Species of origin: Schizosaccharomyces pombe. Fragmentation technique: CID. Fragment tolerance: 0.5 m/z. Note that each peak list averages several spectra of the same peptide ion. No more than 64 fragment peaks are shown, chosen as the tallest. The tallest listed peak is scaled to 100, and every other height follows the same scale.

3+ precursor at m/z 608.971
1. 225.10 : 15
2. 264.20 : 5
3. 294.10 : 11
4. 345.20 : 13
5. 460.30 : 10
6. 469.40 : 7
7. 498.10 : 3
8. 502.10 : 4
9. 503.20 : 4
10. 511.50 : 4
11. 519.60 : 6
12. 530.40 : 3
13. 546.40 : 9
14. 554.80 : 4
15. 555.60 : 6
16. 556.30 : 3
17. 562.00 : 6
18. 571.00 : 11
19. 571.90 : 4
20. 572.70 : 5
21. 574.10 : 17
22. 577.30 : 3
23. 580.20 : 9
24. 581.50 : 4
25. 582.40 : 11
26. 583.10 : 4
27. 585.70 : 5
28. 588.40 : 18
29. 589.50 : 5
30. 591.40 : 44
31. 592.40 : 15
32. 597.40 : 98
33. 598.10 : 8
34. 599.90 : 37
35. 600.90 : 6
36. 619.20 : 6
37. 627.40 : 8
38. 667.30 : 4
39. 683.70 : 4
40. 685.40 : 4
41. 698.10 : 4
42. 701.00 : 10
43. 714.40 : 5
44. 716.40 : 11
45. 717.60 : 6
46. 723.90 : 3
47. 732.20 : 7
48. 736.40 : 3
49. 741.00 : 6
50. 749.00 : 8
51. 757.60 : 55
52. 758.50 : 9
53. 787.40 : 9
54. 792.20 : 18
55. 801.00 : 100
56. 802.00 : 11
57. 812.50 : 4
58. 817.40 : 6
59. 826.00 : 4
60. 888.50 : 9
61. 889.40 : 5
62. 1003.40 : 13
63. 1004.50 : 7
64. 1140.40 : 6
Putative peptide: SHSLFIHDTAQQDGLR
Chance of being right: 99%
Other possibilities: n/a
Chemical formula: C78H121N25O26 | Theoretical neutral mass: 1823.8915 Da | Organism: Schizosaccharomyces pombe
Matched peaks:
1. 225.10 : 15 <b2>
2. 264.20 : 5 <?>
3. 294.10 : 11 <b3-H2O>
4. 345.20 : 13 <y3>
5. 460.30 : 10 <y4>
6. 469.40 : 7 <b8^2>
7. 498.10 : 3 <?>
8. 502.10 : 4 <?>
9. 503.20 : 4 <?>
10. 511.50 : 4 <?>
11. 519.60 : 6 <?>
12. 530.40 : 3 <?>
13. 546.40 : 9 <b10-H2O^2>
14. 554.80 : 4 <?>
15. 555.60 : 6 <?>
16. 556.30 : 3 <?>
17. 562.00 : 6 <?>
18. 571.00 : 11 <y10^2>
19. 571.90 : 4 <?>
20. 572.70 : 5 <?>
21. 574.10 : 17 <?>
22. 577.30 : 3 <?>
23. 580.20 : 9 <y15^3>
24. 581.50 : 4 <?>
25. 582.40 : 11 <?>
26. 583.10 : 4 <?>
27. 585.70 : 5 <?>
28. 588.40 : 18 <y5>
29. 589.50 : 5 <y5 M+1>
30. 591.40 : 44 <?>
31. 592.40 : 15 <?>
32. 597.40 : 98 <?>
33. 598.10 : 8 <?>
34. 599.90 : 37 <?>
35. 600.90 : 6 <?>
36. 619.20 : 6 <?>
37. 627.40 : 8 <y11^2>
38. 667.30 : 4 <b6-H2O>
39. 683.70 : 4 <?>
40. 685.40 : 4 <b6>
41. 698.10 : 4 <?>
42. 701.00 : 10 <y12^2>
43. 714.40 : 5 <?>
44. 716.40 : 11 <y6>
45. 717.60 : 6 <y6 M+1>
46. 723.90 : 3 <?>
47. 732.20 : 7 <?>
48. 736.40 : 3 <?>
49. 741.00 : 6 <b13^2>
50. 749.00 : 8 <?>
51. 757.60 : 55 <y13^2>
52. 758.50 : 9 <?>
53. 787.40 : 9 <y7>
54. 792.20 : 18 <?>
55. 801.00 : 100 <y14^2>
56. 802.00 : 11 <?>
57. 812.50 : 4 <?>
58. 817.40 : 6 <?>
59. 826.00 : 4 <b15^2>
60. 888.50 : 9 <y8>
61. 889.40 : 5 <y8 M+1>
62. 1003.40 : 13 <y9>
63. 1004.50 : 7 <y9 M+1>
64. 1140.40 : 6 <?>